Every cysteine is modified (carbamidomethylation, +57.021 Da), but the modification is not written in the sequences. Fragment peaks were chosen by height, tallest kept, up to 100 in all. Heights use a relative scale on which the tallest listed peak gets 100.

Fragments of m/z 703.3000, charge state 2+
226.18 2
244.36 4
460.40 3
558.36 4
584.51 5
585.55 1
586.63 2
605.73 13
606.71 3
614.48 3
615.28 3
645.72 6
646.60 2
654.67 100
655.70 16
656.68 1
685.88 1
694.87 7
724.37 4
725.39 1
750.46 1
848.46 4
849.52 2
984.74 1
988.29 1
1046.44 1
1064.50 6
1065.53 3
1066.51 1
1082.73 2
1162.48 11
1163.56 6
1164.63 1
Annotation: -
Call: no peptide assigned
Precursor neutral mass: 1404.585 Da

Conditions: Organism: Arabidopsis thaliana. Sample conditions: strain: Columbia-0; genotype: wild type; time: 10 d growth, 5 min treatment; medium: modified Murashige and Skoog liquid medium with 1% sucrose; extract: soluble fraction, phosphopeptides enriched by TiO2; fraction: SCX fraction 7. The data come from LTQ Orbitrap. Fragment masses are of low resolution, good to about 0.5 m/z.